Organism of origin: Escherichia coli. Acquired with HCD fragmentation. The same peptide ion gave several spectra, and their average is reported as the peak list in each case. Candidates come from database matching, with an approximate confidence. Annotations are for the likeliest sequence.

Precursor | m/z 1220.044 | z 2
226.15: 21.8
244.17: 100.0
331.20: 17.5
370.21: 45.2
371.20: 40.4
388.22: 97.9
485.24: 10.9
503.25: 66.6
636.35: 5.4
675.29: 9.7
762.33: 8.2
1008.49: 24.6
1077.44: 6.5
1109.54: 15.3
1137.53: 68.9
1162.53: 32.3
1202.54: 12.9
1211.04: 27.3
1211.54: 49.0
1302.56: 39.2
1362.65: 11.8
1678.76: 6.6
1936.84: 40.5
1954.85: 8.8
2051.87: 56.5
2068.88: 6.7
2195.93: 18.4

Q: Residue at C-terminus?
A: Lysine, symbol K.

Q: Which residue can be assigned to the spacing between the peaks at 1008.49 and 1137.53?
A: Difference 129.04, in line with glutamate (E) (residue mass 129.04).

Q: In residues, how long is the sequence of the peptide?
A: Number of residues: 24.

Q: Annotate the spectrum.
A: 244.17 is y2 +PK, 331.20 is y3 +S, 388.22 is y4 +G, 503.25 is y5 +N[Deamidated], 675.29 is y7 +GD, 762.33 is y8 +S, 1077.44 is y11 +SNN, 1302.56 is y14 +PGA, 2068.88 is y21, 1162.53 is y23++ +VR, 371.20 is b3 +DVR, 636.35 is b6 +PPA, 1008.49 is b9 +GWE, 1137.53 is b10 +E, 1362.65 is b13 +PGA, 1936.84 is b19, 2051.87 is b20 +N[Deamidated], 2195.93 is b22 +GS, 226.15 is y2-H2O, 370.21 is y4-H2O, 485.24 is y5-H2O, 1109.54 is a10, 1211.04 is precursor-H2O++, 1211.54 is precursor-NH3++

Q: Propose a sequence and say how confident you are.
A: DVRPPAGWEEPGASNNSGDN[Deamidated]GSPK
Est. probability: 99%

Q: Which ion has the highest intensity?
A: m/z 244.17 represents y2, namely the last 2 residues (PK), charge 1+.

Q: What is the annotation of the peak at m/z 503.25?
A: You are looking at y5 at m/z 503.25, which corresponds to the last 5 residues (NGSPK), charge 1+.

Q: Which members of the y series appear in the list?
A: y2, y3, y4, y5, y7, y8, y11, y14, y21 and y23.